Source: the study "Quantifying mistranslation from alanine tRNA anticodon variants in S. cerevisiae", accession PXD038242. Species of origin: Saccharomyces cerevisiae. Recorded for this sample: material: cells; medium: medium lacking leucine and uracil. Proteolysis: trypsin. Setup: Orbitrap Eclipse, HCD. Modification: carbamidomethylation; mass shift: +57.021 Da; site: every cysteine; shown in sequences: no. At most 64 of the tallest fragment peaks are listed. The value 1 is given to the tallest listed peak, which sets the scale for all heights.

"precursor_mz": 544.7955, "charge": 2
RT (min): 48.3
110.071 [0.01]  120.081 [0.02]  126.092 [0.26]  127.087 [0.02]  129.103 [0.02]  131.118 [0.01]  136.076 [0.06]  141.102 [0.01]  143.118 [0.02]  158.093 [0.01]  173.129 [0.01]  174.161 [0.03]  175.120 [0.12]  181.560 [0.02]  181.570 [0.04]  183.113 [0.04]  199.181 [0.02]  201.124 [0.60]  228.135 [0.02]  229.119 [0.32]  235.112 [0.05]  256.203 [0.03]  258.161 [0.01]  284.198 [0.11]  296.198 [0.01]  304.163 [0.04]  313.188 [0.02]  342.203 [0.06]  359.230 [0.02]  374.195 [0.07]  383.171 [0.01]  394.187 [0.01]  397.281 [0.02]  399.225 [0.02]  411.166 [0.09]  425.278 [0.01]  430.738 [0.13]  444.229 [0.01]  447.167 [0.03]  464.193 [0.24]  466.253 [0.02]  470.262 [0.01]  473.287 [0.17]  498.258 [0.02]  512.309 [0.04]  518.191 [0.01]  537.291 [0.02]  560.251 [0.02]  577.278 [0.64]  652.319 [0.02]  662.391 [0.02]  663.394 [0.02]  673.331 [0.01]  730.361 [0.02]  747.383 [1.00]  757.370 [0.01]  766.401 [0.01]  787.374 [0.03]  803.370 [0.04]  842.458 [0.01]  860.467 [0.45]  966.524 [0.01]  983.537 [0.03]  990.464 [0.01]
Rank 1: DLIK(ac)LCER
P(correct): 99%
Modifications: acetylation on K4
Molecular formula: C46H81N13O15S
Precursor mass error: +6.3 ppm
Cleavages seen: 6 of 7
From protein: Midasin (MDN1, Q12019)
Residues: 516-523
Order not fixed by the main ion series: D1-L2
Interpreted peaks:
- 747.383: y5
- 577.278: y4
- 201.124: a2
- 860.467: y6
- 229.119: b2
- 126.092: imm. K(ac)-NH3
- 464.193: y3
- 430.738: y6^2+
- 175.120: y1
- 284.198: internal IK(ac)
- 374.195: y5^2+
- 342.203: b3
- 304.163: y2
- 512.309: b4
- 447.167: y3-NH3
- 256.203: internal IK(ac)-CO
- 397.281: internal LIK(ac)
- 730.361: y5-NH3
- 143.118: imm. K(ac)
- 560.251: y4-NH3
- 444.229: internal K(ac)LC
- 842.458: y6-H2O
- 158.093: y1-NH3